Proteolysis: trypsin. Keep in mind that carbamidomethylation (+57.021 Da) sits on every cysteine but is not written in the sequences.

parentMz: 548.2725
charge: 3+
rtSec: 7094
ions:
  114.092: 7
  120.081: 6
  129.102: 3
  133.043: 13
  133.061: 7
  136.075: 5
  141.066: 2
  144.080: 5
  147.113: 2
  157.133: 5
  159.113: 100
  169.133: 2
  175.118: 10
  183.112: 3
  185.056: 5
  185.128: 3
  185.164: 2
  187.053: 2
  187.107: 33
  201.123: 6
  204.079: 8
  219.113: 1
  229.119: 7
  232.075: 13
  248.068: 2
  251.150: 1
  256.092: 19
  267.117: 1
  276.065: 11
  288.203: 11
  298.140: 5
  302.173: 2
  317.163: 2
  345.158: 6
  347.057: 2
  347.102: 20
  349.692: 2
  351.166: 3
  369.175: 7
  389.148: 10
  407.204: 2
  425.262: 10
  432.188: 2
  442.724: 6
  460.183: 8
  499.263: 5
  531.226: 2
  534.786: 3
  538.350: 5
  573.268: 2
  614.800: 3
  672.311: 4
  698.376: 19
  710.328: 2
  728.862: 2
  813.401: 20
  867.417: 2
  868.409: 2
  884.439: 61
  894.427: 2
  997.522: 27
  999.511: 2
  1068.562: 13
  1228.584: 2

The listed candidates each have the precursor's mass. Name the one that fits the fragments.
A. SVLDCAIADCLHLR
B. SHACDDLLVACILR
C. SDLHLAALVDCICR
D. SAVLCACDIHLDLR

Option: A; peptide: SVLDCAIADCLHLR. b and y ions matched to peaks: 19 for A, 2 for B, 1 for C and 2 for D.

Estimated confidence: 0.99
Annotated peaks: a2 = 159.113; y7 = 884.439; b2 = 187.107; y8 = 997.522; int. DCA = 347.102; y6 = 813.401; y5 = 698.376; y9 = 1068.562; int. CA = 232.075; imm(C(cam)) = 133.043; y2 = 288.203; int. DC = 276.065; y1 = 175.118; y3 = 425.262; int. LDC = 389.148; int. LDCA = 460.183; int. CA-28 = 204.079; int. LD = 229.119; int. LD-28 = 201.123; y7^2 = 442.724; int. CAI = 345.158; y8^2 = 499.263; int. AI-28 = 157.133; y4 = 538.350; y11^2 = 672.311; int. AI = 185.128; y10^2 = 614.800; y9^2 = 534.786; y10 = 1228.584; y6^2 = 407.204; int. DC-28 = 248.068; y7-17 = 867.417; y5^2 = 349.692; y12^2 = 728.862; int. LH = 251.150